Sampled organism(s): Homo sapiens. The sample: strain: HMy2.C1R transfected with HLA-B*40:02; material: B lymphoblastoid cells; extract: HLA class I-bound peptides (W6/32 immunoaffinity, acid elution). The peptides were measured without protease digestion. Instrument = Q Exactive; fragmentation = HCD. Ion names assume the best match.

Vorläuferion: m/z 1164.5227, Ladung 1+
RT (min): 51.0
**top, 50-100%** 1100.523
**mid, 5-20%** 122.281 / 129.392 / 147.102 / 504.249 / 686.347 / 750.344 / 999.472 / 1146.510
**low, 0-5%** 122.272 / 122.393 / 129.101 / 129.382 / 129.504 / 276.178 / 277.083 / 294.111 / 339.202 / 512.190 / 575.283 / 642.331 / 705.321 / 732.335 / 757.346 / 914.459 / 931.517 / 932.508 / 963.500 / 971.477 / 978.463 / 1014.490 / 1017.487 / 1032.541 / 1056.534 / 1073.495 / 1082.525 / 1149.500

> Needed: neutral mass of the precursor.
1163.515 Da; that is (m/z − 1.00728) times 1.

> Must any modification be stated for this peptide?
Yes, as follows: oxidation on M10.

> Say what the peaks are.
1100.523 precursor-CH4SO | 750.344 y(6) | 1146.510 precursor-H2O | 686.347 y(6)-CH4SO | 999.472 b(9) | 978.463 y(8) | 757.346 b(7) | 971.477 a(9) | 914.459 y(8)-CH4SO | 732.335 y(6)-H2O | 277.083 y(2)-H2O

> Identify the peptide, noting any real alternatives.
1. GELDARDLEM(ox) - 99%

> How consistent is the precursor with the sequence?
Computed m/z 1164.5201, giving +2.2 ppm error.